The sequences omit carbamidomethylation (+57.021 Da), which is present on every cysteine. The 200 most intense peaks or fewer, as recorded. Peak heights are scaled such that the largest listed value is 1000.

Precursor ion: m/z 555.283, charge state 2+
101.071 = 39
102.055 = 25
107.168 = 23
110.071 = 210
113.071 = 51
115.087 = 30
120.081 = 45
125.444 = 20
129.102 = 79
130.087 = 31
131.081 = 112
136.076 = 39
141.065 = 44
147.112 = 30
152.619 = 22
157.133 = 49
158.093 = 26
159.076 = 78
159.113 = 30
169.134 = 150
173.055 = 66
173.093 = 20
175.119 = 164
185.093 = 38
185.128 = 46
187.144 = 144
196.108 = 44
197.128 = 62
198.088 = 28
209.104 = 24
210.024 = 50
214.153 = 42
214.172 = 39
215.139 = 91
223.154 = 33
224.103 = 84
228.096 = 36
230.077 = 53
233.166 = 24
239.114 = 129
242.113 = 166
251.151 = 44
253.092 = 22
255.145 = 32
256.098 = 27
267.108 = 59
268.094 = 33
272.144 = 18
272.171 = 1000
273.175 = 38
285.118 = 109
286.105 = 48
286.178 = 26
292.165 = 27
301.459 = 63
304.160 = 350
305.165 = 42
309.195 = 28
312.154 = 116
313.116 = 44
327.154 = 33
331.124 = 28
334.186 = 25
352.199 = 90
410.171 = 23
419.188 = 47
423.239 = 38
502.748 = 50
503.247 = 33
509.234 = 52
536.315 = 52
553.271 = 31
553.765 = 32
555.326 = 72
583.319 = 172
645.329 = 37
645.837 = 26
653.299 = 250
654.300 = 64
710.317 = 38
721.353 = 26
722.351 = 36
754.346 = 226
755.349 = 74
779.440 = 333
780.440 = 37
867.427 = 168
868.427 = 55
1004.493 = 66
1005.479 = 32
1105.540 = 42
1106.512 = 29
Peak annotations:
- y1 +R, 175.119
- y2 +P, 272.171
- y5 +PVD, 583.319
- y5²⁺, 292.165
- y7 +PV, 779.440
- b2 +GD, 173.055
- b3 +G, 230.077
- b4 +T, 331.124
- y1-NH3, 158.093
- y2-NH3, 255.145
- b4-H2O, 313.116
- b5-H2O, 410.171
- b6-H2O, 509.234
- internal-PVD, 312.154
- y2 iso1, 273.175
- y7 iso1, 780.440
Rank 1: GDGTPVPVDPR
Conf.: very strong, 99%
Molecular formula: C47H76N14O17; Theoretical neutral mass: 1108.5513 Da; Explained intensity: 32%; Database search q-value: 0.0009; Measured neutral mass: 1108.551 Da; Order not fixed by the main ion series: G1-D2, P5-V6, P7-D9

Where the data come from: Taxon: Sus scrofa domesticus. The proteins were cleaved with trypsin. Instrument: Q Exactive HF (fragmentation by HCD).